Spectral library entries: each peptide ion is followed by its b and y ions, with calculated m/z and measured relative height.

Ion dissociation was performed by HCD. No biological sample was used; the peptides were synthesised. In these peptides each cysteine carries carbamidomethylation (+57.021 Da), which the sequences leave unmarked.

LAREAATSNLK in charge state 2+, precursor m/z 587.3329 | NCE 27
147.113 53 "y1"
260.197 18 "y2"
317.182 23 "y6++"
457.738 30 "b9++"
514.280 12 "b10++"
713.394 15 "b7"
800.426 19 "b8"
914.469 73 "b9"
1027.553 100 "b10"

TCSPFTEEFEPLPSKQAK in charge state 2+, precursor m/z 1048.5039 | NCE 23
218.150 7 "y2"
658.388 43 "y6"
823.329 12 "b7"
868.525 44 "y8"
874.449 100 "y15++"
917.965 81 "y16++"
952.372 7 "b8"
997.568 12 "y9"
1099.440 8 "b9"
1144.636 14 "y10"
1228.483 20 "b10"
1273.679 15 "y11"
1402.721 14 "y12"
1438.620 20 "b12"
1503.769 14 "y13"
1650.837 10 "y14"
1747.890 9 "y15"

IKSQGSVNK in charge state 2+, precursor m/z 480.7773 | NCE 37
147.113 100 "y1"
242.186 19 "b2"
261.156 41 "y2"
360.224 9 "y3"
424.235 33 "y8++"
447.256 6 "y4"
700.399 14 "b7"
719.368 93 "y7"
814.442 8 "b8"
847.463 17 "y8"

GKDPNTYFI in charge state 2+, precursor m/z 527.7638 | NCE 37
132.102 100 "y1"
186.124 32 "b2"
256.627 3 "b5++"
279.170 90 "y2"
301.151 47 "b3"
307.151 7 "b6++"
398.203 4 "b4"
512.246 16 "b5"
613.294 49 "b6"
776.357 30 "b7"
923.426 6 "b8"

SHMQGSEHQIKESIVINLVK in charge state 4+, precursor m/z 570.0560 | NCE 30
147.113 50 "y1"
225.098 95 "b2"
246.181 21 "y2"
343.234 15 "y6++"
356.139 18 "b3"
447.680 8 "b8++"
464.882 12 "b12+++"
473.308 37 "y4"
493.893 21 "b13+++"
507.643 11 "y13+++"
511.709 35 "b9++"
531.588 16 "b14+++"
564.611 16 "b15+++"
568.251 17 "b10++"
586.392 100 "y5"
602.305 12 "b16+++"
632.299 26 "b11++"
640.320 20 "b17+++"
678.014 12 "b18+++"
685.042 43 "y18+++"
696.820 18 "b12++"
740.336 32 "b13++"
796.878 15 "b14++"
798.545 17 "y7"
846.412 19 "b15++"
897.510 27 "y16++"

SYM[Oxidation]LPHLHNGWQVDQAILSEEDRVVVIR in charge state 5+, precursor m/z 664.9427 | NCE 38
175.119 34 "y1"
251.103 12 "b2"
288.203 4 "y2"
371.258 32 "y6++"
387.271 7 "y3"
398.138 20 "b3"
401.223 3 "y10+++"
428.772 9 "y7++"
486.340 5 "y4"
493.293 6 "y8++"
498.242 4 "b8++"
511.222 4 "b4"
557.814 12 "y9++"
583.774 9 "b10++"
585.408 6 "y5"
601.330 67 "y10++"
657.872 100 "y11++"
676.814 11 "b11++"
714.414 50 "y12++"
736.362 4 "b19+++"
740.843 16 "b12++"
745.334 6 "b6"
749.933 29 "y13++"
790.377 5 "b13++"
813.962 13 "y14++"
847.891 8 "b14++"
871.476 12 "y15++"

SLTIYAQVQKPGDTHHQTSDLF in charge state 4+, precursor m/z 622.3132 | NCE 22
166.086 73 "y1"
201.123 54 "b2"
279.170 6 "y2"
302.171 11 "b3"
543.254 7 "y9++"
613.299 46 "y16+++"
636.978 7 "y17+++"
691.333 47 "y18+++"
729.027 22 "y19+++"
736.694 32 "b20+++"
762.710 100 "y20+++"
774.389 5 "b21+++"
954.964 22 "y17++"
1036.495 20 "y18++"
1104.538 11 "b20++"

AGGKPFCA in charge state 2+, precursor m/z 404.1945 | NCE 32
129.066 32 "b2"
250.086 68 "y2"
314.182 7 "b4"
397.154 8 "y3"
494.207 100 "y4"
558.303 29 "b6"
622.302 8 "y5"
679.323 9 "y6"
736.345 36 "y7"

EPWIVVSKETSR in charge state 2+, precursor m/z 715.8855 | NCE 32
175.119 6 "y1"
227.103 3 "b2"
363.199 7 "y3"
403.722 2 "y7++"
413.182 10 "b3"
453.256 7 "y8++"
492.241 7 "y4"
509.798 7 "y9++"
526.266 6 "b4"
602.838 10 "y10++"
620.336 11 "y5"
625.334 4 "b5"
651.364 14 "y11++"
707.368 100 "y6"
724.403 2 "b6"
806.437 67 "y7"
905.505 78 "y8"
1018.589 23 "y9"
1204.668 11 "y10"